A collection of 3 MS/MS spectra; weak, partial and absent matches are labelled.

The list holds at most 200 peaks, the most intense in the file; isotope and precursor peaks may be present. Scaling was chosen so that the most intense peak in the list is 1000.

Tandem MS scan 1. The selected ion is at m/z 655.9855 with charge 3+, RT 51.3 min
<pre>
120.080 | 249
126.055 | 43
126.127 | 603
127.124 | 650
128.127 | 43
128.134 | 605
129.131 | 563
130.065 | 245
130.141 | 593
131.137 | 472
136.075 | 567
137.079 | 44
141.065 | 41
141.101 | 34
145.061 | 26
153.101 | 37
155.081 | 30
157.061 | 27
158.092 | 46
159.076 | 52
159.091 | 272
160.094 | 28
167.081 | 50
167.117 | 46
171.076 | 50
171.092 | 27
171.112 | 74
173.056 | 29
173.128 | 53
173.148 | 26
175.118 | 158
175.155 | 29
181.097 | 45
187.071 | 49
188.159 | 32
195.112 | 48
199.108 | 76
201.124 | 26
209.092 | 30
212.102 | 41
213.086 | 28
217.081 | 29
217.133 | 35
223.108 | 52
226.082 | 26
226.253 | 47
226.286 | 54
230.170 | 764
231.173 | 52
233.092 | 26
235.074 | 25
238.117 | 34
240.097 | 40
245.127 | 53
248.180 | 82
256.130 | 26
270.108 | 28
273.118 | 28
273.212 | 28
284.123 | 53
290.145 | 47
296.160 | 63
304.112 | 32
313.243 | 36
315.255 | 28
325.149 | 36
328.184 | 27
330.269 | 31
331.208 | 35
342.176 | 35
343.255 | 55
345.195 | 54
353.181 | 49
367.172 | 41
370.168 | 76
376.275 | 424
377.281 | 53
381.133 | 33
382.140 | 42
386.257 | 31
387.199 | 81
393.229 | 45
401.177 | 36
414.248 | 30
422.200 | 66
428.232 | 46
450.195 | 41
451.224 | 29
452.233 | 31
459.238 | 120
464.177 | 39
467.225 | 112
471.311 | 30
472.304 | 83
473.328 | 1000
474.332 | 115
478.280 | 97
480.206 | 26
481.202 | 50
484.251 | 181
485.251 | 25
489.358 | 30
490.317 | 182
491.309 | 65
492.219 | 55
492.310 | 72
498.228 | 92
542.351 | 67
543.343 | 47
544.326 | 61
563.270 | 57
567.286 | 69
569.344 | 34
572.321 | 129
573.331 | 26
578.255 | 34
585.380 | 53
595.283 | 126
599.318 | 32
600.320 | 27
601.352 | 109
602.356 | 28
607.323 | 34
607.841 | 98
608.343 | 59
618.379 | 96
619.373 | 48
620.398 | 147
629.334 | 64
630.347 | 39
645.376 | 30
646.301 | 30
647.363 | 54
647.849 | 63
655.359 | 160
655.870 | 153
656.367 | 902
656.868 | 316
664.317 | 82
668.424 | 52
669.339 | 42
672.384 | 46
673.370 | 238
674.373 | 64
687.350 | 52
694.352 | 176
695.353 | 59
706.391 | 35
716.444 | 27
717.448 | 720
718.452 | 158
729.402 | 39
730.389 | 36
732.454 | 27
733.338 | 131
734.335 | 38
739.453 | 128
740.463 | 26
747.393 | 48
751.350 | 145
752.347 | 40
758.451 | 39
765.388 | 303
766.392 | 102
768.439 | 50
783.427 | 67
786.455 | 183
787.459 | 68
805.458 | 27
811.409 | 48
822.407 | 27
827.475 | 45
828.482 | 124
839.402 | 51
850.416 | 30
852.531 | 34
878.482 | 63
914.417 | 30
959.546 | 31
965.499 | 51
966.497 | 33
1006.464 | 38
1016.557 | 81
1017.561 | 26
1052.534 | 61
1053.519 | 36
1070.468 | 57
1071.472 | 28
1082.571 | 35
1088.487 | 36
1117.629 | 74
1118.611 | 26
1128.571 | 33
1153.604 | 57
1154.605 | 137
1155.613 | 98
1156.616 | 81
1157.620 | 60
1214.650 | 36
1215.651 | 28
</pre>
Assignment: (+229.16)-M(+15.99)DATSYSSIASEFGVR
Confidence: 0.99
Peak identities: 175.118 is y1 | 331.208 is y3 | 478.280 is y4 | 607.323 is y5 | 694.352 is y6 | 765.388 is y7 | 878.482 is y8 | 965.499 is y9 | 1052.534 is y10 | 563.270 is b3 | 664.317 is b4 | 751.350 is b5 | 914.417 is b6 | 1088.487 is b8 | 158.092 is y1-NH3 | 428.232 is b2-CH4SO | 600.320 is b4-CH4SO | 646.301 is b4-H2O | 687.350 is b5-CH4SO | 733.338 is b5-H2O | 850.416 is b6-CH4SO | 1070.468 is b8-H2O | 120.080 is imm(F) | 136.075 is imm(Y) | 230.170 is tag ion | 126.127 is tag reporter | 127.124 is tag reporter | 128.127 is tag reporter | 128.134 is tag reporter | 129.131 is tag reporter | 130.141 is tag reporter | 131.137 is tag reporter | 137.079 is imm(Y) 13C | 231.173 is tag ion 13C | 695.353 is y6 13C | 734.335 is b5-H2O 13C | 752.347 is b5 13C | 766.392 is y7 13C | 966.497 is y9 13C | 1071.472 is b8-H2O 13C

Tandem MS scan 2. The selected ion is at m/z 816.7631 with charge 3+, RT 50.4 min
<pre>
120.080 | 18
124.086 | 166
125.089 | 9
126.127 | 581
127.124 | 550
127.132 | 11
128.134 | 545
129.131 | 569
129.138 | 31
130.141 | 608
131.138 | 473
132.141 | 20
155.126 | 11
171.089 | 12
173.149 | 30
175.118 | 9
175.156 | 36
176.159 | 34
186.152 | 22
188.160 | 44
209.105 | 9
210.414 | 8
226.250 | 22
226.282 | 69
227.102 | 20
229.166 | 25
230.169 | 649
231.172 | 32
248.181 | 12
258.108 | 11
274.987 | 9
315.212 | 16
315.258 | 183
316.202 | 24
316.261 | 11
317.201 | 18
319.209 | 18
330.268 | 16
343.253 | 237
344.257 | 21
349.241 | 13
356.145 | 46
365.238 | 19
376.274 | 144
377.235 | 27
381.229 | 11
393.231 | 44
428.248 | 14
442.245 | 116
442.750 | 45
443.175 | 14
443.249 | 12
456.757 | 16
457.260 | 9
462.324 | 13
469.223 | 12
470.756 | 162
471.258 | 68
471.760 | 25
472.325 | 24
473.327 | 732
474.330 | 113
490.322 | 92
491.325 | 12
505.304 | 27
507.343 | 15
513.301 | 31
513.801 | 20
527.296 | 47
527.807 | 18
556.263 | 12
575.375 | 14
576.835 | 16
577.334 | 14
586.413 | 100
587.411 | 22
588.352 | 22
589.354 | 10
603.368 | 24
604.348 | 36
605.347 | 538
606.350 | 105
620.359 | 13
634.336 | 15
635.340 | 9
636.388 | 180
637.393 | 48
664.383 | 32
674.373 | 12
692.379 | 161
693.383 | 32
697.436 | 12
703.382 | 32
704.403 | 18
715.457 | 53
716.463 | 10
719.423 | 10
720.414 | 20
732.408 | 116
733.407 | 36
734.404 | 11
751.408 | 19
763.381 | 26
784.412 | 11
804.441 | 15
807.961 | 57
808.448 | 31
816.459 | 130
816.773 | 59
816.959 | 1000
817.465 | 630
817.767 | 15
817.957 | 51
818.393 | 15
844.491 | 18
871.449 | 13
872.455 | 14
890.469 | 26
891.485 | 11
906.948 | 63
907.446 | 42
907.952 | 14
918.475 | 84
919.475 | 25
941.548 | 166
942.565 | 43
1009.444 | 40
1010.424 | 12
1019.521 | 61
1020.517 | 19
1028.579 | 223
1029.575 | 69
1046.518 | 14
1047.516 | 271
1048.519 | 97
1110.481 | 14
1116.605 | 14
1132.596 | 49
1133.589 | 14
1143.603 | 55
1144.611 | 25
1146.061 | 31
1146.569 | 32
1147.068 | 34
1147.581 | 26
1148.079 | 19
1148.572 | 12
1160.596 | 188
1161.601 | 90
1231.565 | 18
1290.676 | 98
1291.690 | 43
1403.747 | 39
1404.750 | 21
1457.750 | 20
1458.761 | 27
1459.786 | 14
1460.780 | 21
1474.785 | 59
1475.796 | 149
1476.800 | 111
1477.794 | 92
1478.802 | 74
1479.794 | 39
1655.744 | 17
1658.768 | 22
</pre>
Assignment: (+229.16)-FQEEMDTVMK(+229.16)DPYK(+229.16)
Confidence: 0.70
Competing matches: (+229.16)-FQEEMDTVMK(+229.16)DYPK(+229.16), probability 0.15
Two adjacent residues could be the other way round.
Peak identities for the leading candidate: 376.274 is y1 | 636.388 is y3 | 751.408 is y4 | 620.359 is y6++ | 720.414 is y8++ | 377.235 is b1 | 505.304 is b2 | 634.336 is b3 | 763.381 is b4 | 1009.444 is b6 | 1110.481 is b7 | 906.948 is b11++ | 733.407 is y4-H2O | 349.241 is a1 | 120.080 is imm(F) | 230.169 is tag ion | 126.127 is tag reporter | 127.124 is tag reporter | 127.132 is tag reporter | 128.134 is tag reporter | 129.131 is tag reporter | 129.138 is tag reporter | 130.141 is tag reporter | 131.138 is tag reporter | 132.141 is tag reporter 13C | 231.172 is tag ion 13C | 635.340 is b3 13C | 637.393 is y3 13C | 734.404 is y4-H2O 13C | 907.446 is b11++ 13C | 907.952 is b11++ 13C2

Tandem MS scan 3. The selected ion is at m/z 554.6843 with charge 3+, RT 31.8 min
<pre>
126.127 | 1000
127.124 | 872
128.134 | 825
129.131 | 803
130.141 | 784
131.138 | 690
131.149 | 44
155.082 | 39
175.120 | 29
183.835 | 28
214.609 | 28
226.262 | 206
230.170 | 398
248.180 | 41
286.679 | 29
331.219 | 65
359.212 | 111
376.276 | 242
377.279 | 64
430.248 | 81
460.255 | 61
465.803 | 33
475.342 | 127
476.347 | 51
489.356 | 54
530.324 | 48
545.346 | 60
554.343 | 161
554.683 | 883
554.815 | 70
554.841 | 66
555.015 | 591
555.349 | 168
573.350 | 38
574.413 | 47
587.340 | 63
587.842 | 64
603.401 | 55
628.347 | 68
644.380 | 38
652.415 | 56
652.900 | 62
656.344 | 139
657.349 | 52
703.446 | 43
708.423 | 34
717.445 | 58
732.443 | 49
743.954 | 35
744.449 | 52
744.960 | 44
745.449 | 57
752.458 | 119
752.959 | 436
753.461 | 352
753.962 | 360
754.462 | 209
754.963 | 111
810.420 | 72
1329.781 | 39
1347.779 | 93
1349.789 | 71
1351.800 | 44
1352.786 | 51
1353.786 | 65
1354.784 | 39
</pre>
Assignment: (+229.16)-ETIK(+229.16)ENIK(+229.16)
Confidence: 0.99
Peak identities: 376.276 is y1 | 489.356 is y2 | 603.401 is y3 | 732.443 is y4 | 545.346 is y5++ | 652.415 is y7++ | 359.212 is b1 | 460.255 is b2 | 573.350 is b3 | 465.803 is b4++ | 530.324 is b5++ | 587.340 is b6++ | 331.219 is a1 | 554.683 is precursor+++ | 230.170 is tag ion | 126.127 is tag reporter | 127.124 is tag reporter | 128.134 is tag reporter | 129.131 is tag reporter | 130.141 is tag reporter | 131.138 is tag reporter | 131.149 is tag reporter | 377.279 is y1 13C | 555.015 is precursor+++ 13C | 555.349 is precursor+++ 13C2 | 587.842 is b6++ 13C

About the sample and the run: Origin (species): Homo sapiens. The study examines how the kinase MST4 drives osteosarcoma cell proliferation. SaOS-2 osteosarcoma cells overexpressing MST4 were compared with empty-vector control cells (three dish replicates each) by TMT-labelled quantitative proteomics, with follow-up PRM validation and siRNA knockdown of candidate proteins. Recorded for this sample: strain: SaOS-2; material: osteosarcoma cells; tmt mix: MST4 overexpression and empty vector control, three replicates each. The peptides come from proteins digested with trypsin. The instrument in this experiment was Orbitrap Fusion; ions were fragmented by HCD.